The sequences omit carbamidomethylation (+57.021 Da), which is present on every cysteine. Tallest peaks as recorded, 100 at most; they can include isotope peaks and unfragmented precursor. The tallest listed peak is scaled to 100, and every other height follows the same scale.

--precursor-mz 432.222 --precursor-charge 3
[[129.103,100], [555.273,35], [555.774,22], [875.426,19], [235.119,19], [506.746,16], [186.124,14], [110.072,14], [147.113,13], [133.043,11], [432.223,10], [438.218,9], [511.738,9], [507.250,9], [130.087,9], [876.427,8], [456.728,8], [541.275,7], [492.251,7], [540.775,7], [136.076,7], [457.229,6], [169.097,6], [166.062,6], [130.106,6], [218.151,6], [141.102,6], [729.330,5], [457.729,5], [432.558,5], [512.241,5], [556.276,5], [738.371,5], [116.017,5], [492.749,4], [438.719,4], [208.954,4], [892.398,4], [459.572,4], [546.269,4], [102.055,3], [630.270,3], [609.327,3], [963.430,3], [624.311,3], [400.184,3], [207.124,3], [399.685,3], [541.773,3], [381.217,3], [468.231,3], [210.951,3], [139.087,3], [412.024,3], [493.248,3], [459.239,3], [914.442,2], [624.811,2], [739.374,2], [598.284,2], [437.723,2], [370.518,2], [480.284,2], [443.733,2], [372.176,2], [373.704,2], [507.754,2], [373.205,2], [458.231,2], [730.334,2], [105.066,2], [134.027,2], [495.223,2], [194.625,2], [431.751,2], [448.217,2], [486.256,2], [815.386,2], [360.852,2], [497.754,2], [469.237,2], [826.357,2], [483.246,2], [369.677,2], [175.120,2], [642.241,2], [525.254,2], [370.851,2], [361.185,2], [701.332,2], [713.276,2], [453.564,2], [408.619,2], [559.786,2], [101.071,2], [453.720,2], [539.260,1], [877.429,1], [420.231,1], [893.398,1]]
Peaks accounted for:
147.113: y(1)+ +K
218.151: y(2)+ +A
381.217: y(3)+ +Y
480.284: y(4)+ +V
609.327: y(5)+ +E
738.371: y(6)+ +E
875.426: y(7)+ +H
438.218: y(7)++
506.746: y(8)++ +H
555.273: y(9)++ +P
370.518: y(9)+++
186.124: b(2)+ +GK
420.231: b(4)+ +PH
815.386: b(7)+ +HEE
914.442: b(8)+ +V
539.260: b(9)++ +Y
129.103: y(1)-H2O+
130.087: y(1)-NH3+
546.269: y(9)-H2O++
169.097: b(2)-NH3+
399.685: b(7)-NH3++
432.223: precursor+++
372.176: PHH internal
495.223: HEEV internal
729.330: PHHEEV internal
102.055: imm(E)
110.072: imm(H)
136.076: imm(Y)
130.106: y(1)-H2O+ isotope
370.851: y(9)+++ isotope
400.184: b(7)-NH3++ isotope
432.558: precursor+++ isotope
438.719: y(7)++ isotope
507.250: y(8)++ isotope
507.754: y(8)++ 2nd isotope
555.774: y(9)++ isotope
556.276: y(9)++ 2nd isotope
730.334: PHHEEV internal isotope
739.374: y(6)+ isotope
876.427: y(7)+ isotope
877.429: y(7)+ 2nd isotope
Interpretation: GKPHHEEVYAK - secure, 99%
Intensity explained: 64%
Cleavages seen: 9 of 10
Observed mass: 1293.644 Da
Residues the ladder does not order: G1-K2

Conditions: Experimental condition: material: tempeh; extract: SDS lysate, S-Trap tryptic peptides. Peptides were generated by digestion with trypsin. Mass spectrometer: Orbitrap Exploris 480. Fragmentation method: HCD.